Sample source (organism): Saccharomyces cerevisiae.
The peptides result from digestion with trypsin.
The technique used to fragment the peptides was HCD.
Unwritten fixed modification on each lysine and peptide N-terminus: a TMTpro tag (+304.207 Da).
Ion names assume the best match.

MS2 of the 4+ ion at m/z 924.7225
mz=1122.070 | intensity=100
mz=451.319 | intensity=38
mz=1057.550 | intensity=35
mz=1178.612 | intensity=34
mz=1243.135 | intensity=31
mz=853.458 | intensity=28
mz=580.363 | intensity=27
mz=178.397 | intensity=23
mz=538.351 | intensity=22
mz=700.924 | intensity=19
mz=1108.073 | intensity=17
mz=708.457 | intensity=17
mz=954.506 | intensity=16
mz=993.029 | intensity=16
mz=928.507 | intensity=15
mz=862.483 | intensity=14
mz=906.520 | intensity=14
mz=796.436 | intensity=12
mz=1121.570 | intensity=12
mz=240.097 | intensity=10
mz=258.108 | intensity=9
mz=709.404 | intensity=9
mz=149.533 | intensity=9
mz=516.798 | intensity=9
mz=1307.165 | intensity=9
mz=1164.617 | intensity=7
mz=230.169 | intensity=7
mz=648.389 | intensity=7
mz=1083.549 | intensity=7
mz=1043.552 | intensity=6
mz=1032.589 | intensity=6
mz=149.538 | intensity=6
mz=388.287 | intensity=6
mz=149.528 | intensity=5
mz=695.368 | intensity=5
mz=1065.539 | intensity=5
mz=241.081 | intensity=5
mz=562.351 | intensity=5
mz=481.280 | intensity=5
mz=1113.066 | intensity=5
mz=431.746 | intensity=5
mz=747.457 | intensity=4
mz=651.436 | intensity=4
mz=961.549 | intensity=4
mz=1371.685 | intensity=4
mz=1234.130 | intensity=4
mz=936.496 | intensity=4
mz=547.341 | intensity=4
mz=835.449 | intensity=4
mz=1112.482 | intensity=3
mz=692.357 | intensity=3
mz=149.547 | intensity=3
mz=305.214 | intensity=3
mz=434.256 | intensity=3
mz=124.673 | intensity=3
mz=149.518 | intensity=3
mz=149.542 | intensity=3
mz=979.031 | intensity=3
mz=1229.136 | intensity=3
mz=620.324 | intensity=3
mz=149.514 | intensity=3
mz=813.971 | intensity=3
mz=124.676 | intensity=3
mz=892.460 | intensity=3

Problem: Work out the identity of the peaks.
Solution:
internal EQ-H2O	240.097
internal EQ	258.108
tag ion	305.214
b1	434.256
y1	451.319
b2	547.341
y2-H2O	562.351
y2	580.363
b3	648.389
b10^2	700.924
y3	709.404
b4	747.457
y4	796.436
b12^2	813.971
y5-H2O	835.449
y5	853.458
b5	862.483
b14^2	928.507
y6-H2O	936.496
y6	954.506
b6	961.549
b15^2	993.029
b7	1032.589
b16^2	1057.550
y7-H2O	1065.539
y7	1083.549
b17-H2O^2	1113.066
b17^2	1122.070
b18^2	1178.612
b19-H2O^2	1234.130
b19^2	1243.135
b20^2	1307.165
b21^2	1371.685

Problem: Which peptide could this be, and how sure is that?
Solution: {"ELTVDVAVIRPENDEEEIEQETGSEEK": "99%"}

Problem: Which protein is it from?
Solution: Single-stranded nucleic acid-binding protein (SBP1, P10080), residues 266 to 292.

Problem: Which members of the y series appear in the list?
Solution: y1, y2, y3, y4, y5, y6 and y7.

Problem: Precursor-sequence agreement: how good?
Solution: The deviation from the calculated m/z of 924.7212 is +1.4 ppm.